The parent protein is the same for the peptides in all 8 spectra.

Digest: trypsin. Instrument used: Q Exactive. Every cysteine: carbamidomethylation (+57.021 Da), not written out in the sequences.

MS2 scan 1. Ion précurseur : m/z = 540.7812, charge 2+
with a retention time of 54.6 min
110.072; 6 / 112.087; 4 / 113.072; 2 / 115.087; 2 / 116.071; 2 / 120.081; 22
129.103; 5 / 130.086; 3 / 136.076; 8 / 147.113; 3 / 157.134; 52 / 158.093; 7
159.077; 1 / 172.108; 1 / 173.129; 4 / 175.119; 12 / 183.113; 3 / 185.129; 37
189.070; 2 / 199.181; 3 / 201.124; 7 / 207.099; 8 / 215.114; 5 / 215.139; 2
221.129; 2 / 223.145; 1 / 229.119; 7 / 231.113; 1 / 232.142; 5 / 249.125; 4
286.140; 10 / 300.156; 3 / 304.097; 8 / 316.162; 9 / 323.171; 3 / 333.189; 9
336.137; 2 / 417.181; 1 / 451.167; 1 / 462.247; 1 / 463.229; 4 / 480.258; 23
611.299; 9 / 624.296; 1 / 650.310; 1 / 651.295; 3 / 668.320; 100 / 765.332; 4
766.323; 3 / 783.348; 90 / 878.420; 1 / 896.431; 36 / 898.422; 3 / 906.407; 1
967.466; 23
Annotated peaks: 175.119 is y1+ +R | 232.142 is y2+ +G | 333.189 is y3+ +T | 480.258 is y4+ +F | 611.299 is y5+ +M | 668.320 is y6+ +G | 783.348 is y7+ +D | 896.431 is y8+ +I | 967.466 is y9+ +A | 185.129 is b2+ +LA | 158.093 is y1-NH3+ | 215.114 is y2-NH3+ | 316.162 is y3-NH3+ | 462.247 is y4-H2O+ | 463.229 is y4-NH3+ | 650.310 is y6-H2O+ | 651.295 is y6-NH3+ | 765.332 is y7-H2O+ | 766.323 is y7-NH3+ | 878.420 is y8-H2O+ | 157.134 is a2+ | 159.077 is int TG | 189.070 is int GM | 201.124 is int ID-CO | 221.129 is int FT-CO | 229.119 is int ID | 231.113 is int FT-H2O | 249.125 is int FT | 286.140 is int IDG | 300.156 is int AID | 304.097 is int DGM | 336.137 is int GMF | 417.181 is int IDGM | 451.167 is int DGMF | 112.087 is imm. R-NH3 | 120.081 is imm. F
Call: LAIDGMFTGR
Assignment confidence: secure
Other possibilities: none found

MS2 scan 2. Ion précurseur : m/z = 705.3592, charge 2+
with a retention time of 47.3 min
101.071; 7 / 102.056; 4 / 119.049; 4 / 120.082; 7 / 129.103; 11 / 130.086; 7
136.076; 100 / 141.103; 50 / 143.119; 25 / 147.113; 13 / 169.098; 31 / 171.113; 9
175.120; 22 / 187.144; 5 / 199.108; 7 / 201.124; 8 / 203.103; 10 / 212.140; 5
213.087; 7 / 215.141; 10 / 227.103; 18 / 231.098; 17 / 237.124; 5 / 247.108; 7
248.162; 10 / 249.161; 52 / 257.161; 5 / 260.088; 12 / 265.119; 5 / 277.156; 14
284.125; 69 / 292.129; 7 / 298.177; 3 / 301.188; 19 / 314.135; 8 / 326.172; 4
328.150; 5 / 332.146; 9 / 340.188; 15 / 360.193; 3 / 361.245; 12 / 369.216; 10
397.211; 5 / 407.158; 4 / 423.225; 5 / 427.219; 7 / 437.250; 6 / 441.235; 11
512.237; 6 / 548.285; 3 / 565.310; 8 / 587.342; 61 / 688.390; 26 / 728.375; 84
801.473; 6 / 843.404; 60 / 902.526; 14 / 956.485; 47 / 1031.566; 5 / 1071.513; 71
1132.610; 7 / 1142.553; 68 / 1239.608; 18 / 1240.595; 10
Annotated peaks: 175.120 is y1+ +R | 437.250 is y3+ +YV | 565.310 is y4+ +Q | 728.375 is y5+ +Y | 843.404 is y6+ +D | 956.485 is y7+ +I | 1071.513 is y8+ +D | 1142.553 is y9+ +A | 1239.608 is y10+ +P | 171.113 is b2+ +AV | 257.161 is y2-NH3+ | 548.285 is y4-NH3+ | 143.119 is a2+ | 141.103 is int PA-CO | 169.098 is int PA | 284.125 is int PAD | 292.129 is int YQ | 397.211 is int PADI | 407.158 is int DYQ | 512.237 is int PADID | 101.071 is imm. Q | 136.076 is imm. Y
Call: AVPADIDYQYVR
Assignment confidence: secure
Other possibilities: none found
Likely interfering peptide: IYTETITPELTK/2 at m/z 704.89, with 147.113 is y1+ | 248.162 is y2+ | 277.156 is b2+ | 361.245 is y3+ | 587.342 is y5+ | 688.390 is y6+ | 801.473 is y7+ | 902.526 is y8+ | 1031.566 is y9+ | 1132.610 is y10+

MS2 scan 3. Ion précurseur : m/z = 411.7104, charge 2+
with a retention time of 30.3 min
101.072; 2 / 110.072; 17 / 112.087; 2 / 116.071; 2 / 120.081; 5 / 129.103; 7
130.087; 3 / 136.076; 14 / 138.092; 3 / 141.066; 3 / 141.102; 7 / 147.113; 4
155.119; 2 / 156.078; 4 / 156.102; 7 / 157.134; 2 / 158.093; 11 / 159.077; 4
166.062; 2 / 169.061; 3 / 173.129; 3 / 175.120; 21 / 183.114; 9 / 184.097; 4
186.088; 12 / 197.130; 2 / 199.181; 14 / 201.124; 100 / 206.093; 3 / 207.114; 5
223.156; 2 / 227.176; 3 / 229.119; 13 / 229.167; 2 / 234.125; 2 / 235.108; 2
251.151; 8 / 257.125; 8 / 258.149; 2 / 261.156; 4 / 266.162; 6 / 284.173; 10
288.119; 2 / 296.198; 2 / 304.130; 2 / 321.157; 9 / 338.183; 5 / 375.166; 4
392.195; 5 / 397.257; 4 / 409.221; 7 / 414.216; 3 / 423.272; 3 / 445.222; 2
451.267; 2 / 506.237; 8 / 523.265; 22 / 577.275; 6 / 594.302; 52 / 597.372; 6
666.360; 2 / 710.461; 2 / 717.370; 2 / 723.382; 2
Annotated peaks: 175.120 is y1+ +R | 338.183 is y2+ +Y | 409.221 is y3+ +A | 523.265 is y4+ +N | 594.302 is y5+ +A | 229.119 is b2+ +DL | 158.093 is y1-NH3+ | 321.157 is y2-NH3+ | 392.195 is y3-NH3+ | 506.237 is y4-NH3+ | 577.275 is y5-NH3+ | 201.124 is a2+ | 186.088 is int AN | 207.114 is int AY-CO | 235.108 is int AY | 257.125 is int ANA | 112.087 is imm. R-NH3 | 136.076 is imm. Y
Call: DLANAYR
Assignment confidence: secure
Other possibilities: none found

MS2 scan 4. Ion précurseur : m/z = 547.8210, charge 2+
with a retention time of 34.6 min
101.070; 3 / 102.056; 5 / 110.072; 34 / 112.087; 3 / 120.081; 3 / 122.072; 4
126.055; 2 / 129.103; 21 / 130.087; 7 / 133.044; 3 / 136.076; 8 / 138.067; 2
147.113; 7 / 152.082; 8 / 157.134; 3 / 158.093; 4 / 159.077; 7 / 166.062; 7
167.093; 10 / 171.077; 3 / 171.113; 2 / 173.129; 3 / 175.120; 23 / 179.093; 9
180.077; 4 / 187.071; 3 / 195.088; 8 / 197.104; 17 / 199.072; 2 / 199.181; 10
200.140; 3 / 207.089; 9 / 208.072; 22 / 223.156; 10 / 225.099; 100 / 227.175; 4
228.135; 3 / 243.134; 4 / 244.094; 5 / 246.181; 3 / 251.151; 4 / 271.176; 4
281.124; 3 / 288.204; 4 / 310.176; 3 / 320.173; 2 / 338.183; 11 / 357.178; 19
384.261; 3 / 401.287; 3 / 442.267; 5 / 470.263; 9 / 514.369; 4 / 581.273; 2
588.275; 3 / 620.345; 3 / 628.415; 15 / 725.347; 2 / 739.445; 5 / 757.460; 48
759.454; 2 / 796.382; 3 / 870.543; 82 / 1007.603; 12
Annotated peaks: 175.120 is y1+ +R | 288.204 is y2+ +I | 401.287 is y3+ +I | 514.369 is y4+ +I | 628.415 is y5+ +N | 757.460 is y6+ +E | 870.543 is y7+ +I | 1007.603 is y8+ +H | 225.099 is b2+ +SH | 338.183 is b3+ +I | 581.273 is b5+ +EN | 158.093 is y1-NH3+ | 271.176 is y2-NH3+ | 384.261 is y3-NH3+ | 739.445 is y6-H2O+ | 207.089 is b2-H2O+ | 320.173 is b3-H2O+ | 197.104 is a2+ | 199.181 is int II-CO | 200.140 is int NI-CO | 223.156 is int HI-CO | 227.175 is int II | 228.135 is int NI | 243.134 is int IE | 244.094 is int EN | 251.151 is int HI | 357.178 is int IEN | 470.263 is int IENI | 102.056 is imm. E | 110.072 is imm. H | 112.087 is imm. R-NH3
Call: SHIENIIIR
Assignment confidence: secure
Other possibilities: none found

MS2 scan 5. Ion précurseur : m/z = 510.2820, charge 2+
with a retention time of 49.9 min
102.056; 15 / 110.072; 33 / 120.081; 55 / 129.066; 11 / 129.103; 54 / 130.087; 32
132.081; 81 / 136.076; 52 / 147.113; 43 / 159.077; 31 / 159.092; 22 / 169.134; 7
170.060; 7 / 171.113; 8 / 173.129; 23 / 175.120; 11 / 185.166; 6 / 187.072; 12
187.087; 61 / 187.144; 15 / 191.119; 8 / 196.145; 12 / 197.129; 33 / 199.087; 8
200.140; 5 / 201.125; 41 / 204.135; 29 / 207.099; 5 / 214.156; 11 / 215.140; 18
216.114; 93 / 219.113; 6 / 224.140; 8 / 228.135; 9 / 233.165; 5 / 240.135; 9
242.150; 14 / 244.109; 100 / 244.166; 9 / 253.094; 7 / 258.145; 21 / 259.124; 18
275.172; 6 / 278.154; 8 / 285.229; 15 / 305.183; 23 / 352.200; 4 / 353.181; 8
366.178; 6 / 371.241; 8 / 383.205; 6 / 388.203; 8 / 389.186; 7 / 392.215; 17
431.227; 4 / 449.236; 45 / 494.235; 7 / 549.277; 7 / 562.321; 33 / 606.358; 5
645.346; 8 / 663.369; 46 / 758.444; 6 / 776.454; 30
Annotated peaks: 147.113 is y1+ +K | 204.135 is y2+ +G | 305.183 is y3+ +T | 392.215 is y4+ +S | 449.236 is y5+ +G | 562.321 is y6+ +L | 663.369 is y7+ +T | 776.454 is y8+ +L | 244.109 is b2+ +GW | 129.103 is y1-H2O+ | 130.087 is y1-NH3+ | 431.227 is y5-H2O+ | 758.444 is y8-H2O+ | 216.114 is a2+ | 240.135 is int LGS-H2O | 258.145 is int LGS | 159.092 is imm. W
Call: GWLTLGSTGK
Assignment confidence: secure
Other possibilities: none found

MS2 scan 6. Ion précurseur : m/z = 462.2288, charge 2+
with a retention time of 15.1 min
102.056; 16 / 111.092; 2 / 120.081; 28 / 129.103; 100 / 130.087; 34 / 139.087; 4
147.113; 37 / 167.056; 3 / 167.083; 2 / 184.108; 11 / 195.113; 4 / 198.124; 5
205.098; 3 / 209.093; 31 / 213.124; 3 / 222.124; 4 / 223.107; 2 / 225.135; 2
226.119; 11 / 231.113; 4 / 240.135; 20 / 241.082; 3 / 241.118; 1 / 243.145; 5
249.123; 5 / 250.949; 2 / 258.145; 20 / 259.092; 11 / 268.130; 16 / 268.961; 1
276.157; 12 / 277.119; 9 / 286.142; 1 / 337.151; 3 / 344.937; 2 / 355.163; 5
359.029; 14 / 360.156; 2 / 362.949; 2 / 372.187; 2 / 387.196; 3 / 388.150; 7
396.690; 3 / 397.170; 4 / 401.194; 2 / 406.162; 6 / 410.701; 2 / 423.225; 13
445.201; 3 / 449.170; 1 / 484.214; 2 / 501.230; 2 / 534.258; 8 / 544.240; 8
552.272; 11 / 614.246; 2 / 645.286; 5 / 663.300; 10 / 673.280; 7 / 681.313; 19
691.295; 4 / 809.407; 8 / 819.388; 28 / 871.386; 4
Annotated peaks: 147.113 is y1+ +K | 276.157 is y2+ +E | 423.225 is y3+ +F | 552.272 is y4+ +E | 681.313 is y5+ +E | 809.407 is y6+ +K | 243.145 is b2+ +NK | 372.187 is b3+ +E | 501.230 is b4+ +E | 129.103 is y1-H2O+ | 130.087 is y1-NH3+ | 258.145 is y2-H2O+ | 534.258 is y4-H2O+ | 663.300 is y5-H2O+ | 396.690 is y6-NH3++ | 225.135 is b2-H2O+ | 226.119 is b2-NH3+ | 355.163 is b3-NH3+ | 388.150 is int EEF-H2O | 406.162 is int EEF | 102.056 is imm. E | 120.081 is imm. F
Call: NKEEFEK
Assignment confidence: secure
Other possibilities: none found

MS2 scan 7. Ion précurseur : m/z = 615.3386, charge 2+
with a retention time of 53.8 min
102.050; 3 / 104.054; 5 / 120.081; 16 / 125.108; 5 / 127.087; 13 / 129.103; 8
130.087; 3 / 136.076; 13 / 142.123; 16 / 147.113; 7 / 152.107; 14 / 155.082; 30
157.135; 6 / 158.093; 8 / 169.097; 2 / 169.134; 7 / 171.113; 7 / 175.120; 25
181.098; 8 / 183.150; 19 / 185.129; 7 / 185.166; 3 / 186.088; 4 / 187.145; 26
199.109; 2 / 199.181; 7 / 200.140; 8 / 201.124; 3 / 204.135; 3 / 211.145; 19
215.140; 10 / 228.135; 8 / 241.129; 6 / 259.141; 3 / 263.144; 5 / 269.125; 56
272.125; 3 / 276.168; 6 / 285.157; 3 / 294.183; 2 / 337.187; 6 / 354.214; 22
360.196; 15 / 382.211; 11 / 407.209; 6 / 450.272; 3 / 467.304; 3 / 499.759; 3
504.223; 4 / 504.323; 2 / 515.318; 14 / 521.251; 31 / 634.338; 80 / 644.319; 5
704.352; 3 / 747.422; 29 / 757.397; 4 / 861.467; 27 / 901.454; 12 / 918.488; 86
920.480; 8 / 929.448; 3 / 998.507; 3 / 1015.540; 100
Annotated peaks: 175.120 is y1+ +R | 276.168 is y2+ +T | 407.209 is y3+ +M | 521.251 is y4+ +N | 634.338 is y5+ +L | 747.422 is y6+ +I | 861.467 is y7+ +N | 918.488 is y8+ +G | 1015.540 is y9+ +P | 215.140 is b2+ +LT | 158.093 is y1-NH3+ | 259.141 is y2-NH3+ | 504.223 is y4-NH3+ | 901.454 is y8-NH3+ | 998.507 is y9-NH3+ | 499.759 is y9-NH3++ | 294.183 is b3-H2O+ | 187.145 is a2+ | 127.087 is int PG-CO | 155.082 is int PG | 171.113 is int TP-CO | 181.098 is int TP-H2O | 199.109 is int TP | 200.140 is int NI-CO | 228.135 is int NI | 269.125 is int PGN | 285.157 is int GNI | 382.211 is int PGNI | 104.054 is imm. M
Call: LTPGNILNMTR
Assignment confidence: secure
Other possibilities: none found

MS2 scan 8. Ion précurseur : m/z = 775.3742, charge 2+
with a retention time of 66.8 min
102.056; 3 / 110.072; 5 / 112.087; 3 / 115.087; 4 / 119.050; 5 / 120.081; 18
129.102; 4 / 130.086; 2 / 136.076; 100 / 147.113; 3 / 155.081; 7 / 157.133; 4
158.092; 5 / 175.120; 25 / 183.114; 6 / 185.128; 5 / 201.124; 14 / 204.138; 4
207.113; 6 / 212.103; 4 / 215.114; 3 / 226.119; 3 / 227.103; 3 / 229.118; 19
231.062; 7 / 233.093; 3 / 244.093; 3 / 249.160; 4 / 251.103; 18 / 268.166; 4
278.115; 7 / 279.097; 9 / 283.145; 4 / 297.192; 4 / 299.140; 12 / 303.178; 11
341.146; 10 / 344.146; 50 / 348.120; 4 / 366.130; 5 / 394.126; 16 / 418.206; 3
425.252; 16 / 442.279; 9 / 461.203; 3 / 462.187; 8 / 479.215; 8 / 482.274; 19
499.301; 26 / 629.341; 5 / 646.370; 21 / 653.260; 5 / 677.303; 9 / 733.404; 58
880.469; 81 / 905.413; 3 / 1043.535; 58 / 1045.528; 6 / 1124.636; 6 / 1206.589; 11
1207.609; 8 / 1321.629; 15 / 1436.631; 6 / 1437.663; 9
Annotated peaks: 175.120 is y1+ +R | 442.279 is y4+ +PGL | 499.301 is y5+ +G | 646.370 is y6+ +F | 733.404 is y7+ +S | 880.469 is y8+ +F | 1043.535 is y9+ +Y | 1206.589 is y10+ +Y | 1321.629 is y11+ +D | 229.118 is b2+ +ID | 344.146 is b3+ +D | 158.092 is y1-NH3+ | 425.252 is y4-NH3+ | 482.274 is y5-NH3+ | 629.341 is y6-NH3+ | 201.124 is a2+ | 155.081 is int GP | 212.103 is int GPG | 231.062 is int DD | 251.103 is int DY-CO | 268.166 is int PGL | 279.097 is int DY | 394.126 is int DDY | 112.087 is imm. R-NH3 | 120.081 is imm. F | 136.076 is imm. Y
Call: IDDYYFSFGPGLR
Assignment confidence: secure
Other possibilities: none found
Likely interfering peptide: LATPQDVYYDSYEVMQDAGR/3 at m/z 774.35, with 185.128 is b2+ | 303.178 is y3+ | 418.206 is y4+ | 677.303 is y6+ | 905.413 is y8+

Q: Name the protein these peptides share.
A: Outer membrane protein assembly factor BamA (HMPREF9195_01345, A0AA87NRY2, Treponema medium).

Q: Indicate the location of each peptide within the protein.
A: AVPADIDYQYVR (85-96), LTPGNILNMTR (300-310), SHIENIIIR (357-365), NKEEFEK (525-531), DLANAYR (534-540), LAIDGMFTGR (695-704), GWLTLGSTGK (705-714), IDDYYFSFGPGLR (757-769).

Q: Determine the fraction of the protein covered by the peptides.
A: Covered: 79 of 813 residues = 10%.